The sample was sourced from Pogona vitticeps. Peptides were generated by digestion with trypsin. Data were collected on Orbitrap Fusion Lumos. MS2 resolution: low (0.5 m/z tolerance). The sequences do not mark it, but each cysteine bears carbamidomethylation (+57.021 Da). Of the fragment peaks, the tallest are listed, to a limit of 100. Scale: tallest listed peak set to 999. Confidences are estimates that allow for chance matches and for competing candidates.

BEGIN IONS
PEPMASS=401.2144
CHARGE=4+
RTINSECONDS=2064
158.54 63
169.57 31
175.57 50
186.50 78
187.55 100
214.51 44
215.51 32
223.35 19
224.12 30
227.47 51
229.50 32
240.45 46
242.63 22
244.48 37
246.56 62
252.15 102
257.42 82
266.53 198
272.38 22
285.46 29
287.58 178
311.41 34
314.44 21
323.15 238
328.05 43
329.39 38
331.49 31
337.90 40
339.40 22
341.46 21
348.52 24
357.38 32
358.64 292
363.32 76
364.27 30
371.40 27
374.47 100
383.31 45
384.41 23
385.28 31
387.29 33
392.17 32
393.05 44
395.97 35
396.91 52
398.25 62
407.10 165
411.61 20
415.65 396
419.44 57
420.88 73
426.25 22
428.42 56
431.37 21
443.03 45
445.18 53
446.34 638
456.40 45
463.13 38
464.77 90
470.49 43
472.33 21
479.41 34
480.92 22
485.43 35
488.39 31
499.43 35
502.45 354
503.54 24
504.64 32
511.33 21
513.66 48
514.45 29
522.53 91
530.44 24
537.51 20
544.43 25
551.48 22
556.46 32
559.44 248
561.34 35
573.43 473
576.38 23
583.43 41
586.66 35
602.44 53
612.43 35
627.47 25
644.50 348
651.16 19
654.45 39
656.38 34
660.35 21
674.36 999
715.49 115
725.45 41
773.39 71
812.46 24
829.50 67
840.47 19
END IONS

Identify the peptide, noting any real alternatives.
{"SRSDIDVNAAAGAKAR": "99%"}

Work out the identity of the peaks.
252.15 [y5++], 287.58 [y6++], 323.15 [y7++], 358.64 [y8++], 374.47 [y3+], 415.65 [y9++], 446.34 [b4+], 464.77 [y10++], 502.45 [y5+], 503.54 [y5+ 13C], 522.53 [y11++], 559.44 [b5+], 573.43 [y6+], 644.50 [y7+], 674.36 [b6+], 715.49 [y8+], 773.39 [b7+], 829.50 [y9+]

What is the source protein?
CLIP-associating protein 2 isoform X1 (CLASP2, A0ABM5GQP6), residues 599 to 614.